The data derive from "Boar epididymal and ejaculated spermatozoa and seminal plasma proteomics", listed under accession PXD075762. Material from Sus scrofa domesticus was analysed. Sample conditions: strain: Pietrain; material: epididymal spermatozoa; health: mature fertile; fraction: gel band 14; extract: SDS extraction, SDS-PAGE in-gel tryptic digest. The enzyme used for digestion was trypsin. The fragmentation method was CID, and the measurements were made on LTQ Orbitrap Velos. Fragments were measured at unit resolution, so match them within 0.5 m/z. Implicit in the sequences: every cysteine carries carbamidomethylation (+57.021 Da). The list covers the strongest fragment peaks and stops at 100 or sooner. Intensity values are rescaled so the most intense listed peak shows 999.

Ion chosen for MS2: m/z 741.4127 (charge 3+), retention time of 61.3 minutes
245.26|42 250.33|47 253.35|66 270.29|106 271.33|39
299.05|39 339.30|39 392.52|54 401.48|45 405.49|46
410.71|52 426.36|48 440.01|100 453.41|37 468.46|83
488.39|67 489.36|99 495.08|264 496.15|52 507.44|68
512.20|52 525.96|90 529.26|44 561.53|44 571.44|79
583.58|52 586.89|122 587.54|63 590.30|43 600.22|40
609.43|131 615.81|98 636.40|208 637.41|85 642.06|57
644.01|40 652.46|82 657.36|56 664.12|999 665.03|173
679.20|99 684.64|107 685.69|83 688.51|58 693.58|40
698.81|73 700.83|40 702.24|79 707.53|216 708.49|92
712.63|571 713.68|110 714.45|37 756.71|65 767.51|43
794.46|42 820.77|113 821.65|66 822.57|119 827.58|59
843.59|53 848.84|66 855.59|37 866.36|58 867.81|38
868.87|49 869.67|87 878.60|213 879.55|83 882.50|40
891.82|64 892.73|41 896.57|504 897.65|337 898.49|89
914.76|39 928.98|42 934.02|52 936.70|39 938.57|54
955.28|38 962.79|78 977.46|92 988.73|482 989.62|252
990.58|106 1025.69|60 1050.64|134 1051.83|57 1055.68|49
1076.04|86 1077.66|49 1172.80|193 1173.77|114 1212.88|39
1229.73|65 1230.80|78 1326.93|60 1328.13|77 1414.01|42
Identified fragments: 245.26 y3(2+); 270.29 b2; 339.30 a3; 468.46 b4; 489.36 y3; 495.08 y8(2+); 525.96 b10(2+); 586.89 y10(2+); 615.81 y11(2+); 636.40 y4; 637.41 y4+i; 664.12 y12(2+); 707.53 y5; 708.49 y5+i; 712.63 b6; 713.68 b6+i; 820.77 y15-H2O(2+) or y6; 896.57 b8; 897.65 b8+i; 977.46 y18(2+); 988.73 y8; 989.62 y8+i; 1050.64 b10; 1051.83 b10+i; 1172.80 y10; 1173.77 y10+i; 1229.73 y11; 1326.93 y12; 1414.01 y13
First choice: LRPTPFPSPGPSPALAFWKR
Probability correct: 99%
Modified residues: none; Molecular formula: C107H160N28O24; Monoisotopic mass: 2221.2160 Da; Error: +0.1 ppm; Share of listed intensity explained: 56%; Cleavages seen: 11 of 19; Neutral mass: 2221.216 Da